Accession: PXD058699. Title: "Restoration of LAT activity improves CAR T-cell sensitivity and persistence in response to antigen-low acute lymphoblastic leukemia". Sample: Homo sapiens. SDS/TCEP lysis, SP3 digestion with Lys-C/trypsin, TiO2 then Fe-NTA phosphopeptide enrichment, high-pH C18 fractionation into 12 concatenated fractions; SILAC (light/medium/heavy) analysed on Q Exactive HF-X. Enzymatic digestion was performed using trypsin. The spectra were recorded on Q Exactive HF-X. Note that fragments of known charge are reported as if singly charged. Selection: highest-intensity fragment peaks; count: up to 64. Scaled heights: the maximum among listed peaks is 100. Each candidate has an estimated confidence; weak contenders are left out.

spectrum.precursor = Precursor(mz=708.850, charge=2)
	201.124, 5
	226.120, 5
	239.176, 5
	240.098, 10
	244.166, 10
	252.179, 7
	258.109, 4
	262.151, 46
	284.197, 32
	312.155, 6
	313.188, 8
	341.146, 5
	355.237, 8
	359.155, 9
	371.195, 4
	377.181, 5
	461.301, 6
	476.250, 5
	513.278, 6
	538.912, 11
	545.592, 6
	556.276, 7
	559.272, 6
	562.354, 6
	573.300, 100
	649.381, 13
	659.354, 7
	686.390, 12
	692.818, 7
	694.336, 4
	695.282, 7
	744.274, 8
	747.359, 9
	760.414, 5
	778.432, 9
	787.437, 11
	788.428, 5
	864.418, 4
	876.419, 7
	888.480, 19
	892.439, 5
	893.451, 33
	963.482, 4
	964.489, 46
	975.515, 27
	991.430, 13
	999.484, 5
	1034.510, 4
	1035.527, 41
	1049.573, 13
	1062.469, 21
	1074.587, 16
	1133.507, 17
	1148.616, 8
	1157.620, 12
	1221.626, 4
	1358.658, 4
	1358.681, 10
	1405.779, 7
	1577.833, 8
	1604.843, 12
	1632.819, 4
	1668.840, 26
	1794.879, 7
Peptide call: GILAADESTGS[Phospho]IAK[Label:2H(4)]
Confidence: probable
Also possible: GILAADEST[Phospho]GSIAK[Label:2H(4)] (unlikely); GILAADES[Phospho]TGSIAK[Label:2H(4)] (unlikely)
Species: Homo sapiens
Measured neutral mass: 1415.685 Da
Order taken from the database: G1-L3, D6-E7, S8-T9, G10-K14
Peak labels, taking the likeliest candidate:
	201.124, 5 unknown
	226.120, 5 unknown
	239.176, 5 unknown
	240.098, 10 unknown
	244.166, 10 unknown
	252.179, 7 unknown
	258.109, 4 int AAD
	262.151, 46 unknown
	284.197, 32 b3
	312.155, 6 unknown
	313.188, 8 unknown
	341.146, 5 unknown
	355.237, 8 b4
	359.155, 9 unknown
	371.195, 4 int LAAD
	377.181, 5 unknown
	461.301, 6 y5-H3PO4
	476.250, 5 unknown
	513.278, 6 unknown
	538.912, 11 unknown
	545.592, 6 unknown
	556.276, 7 unknown
	559.272, 6 y5
	562.354, 6 y6-H3PO4
	573.300, 100 unknown
	649.381, 13 y7-H3PO4
	659.354, 7 unknown
	686.390, 12 unknown
	692.818, 7 unknown
	694.336, 4 unknown
	695.282, 7 unknown
	744.274, 8 unknown
	747.359, 9 y7
	760.414, 5 unknown
	778.432, 9 y8-H3PO4
	787.437, 11 unknown
	788.428, 5 unknown
	864.418, 4 unknown
	876.419, 7 unknown
	888.480, 19 unknown
	892.439, 5 unknown
	893.451, 33 y9-H3PO4
	963.482, 4 unknown
	964.489, 46 y10-H3PO4
	975.515, 27 unknown
	991.430, 13 y9
	999.484, 5 unknown
	1034.510, 4 unknown
	1035.527, 41 y11-H3PO4
	1049.573, 13 unknown
	1062.469, 21 y10
	1074.587, 16 unknown
	1133.507, 17 y11
	1148.616, 8 y12-H3PO4
	1157.620, 12 unknown
	1221.626, 4 unknown
	1358.658, 4 unknown
	1358.681, 10 unknown
	1405.779, 7 unknown
	1577.833, 8 unknown
	1604.843, 12 unknown
	1632.819, 4 unknown
	1668.840, 26 unknown
	1794.879, 7 unknown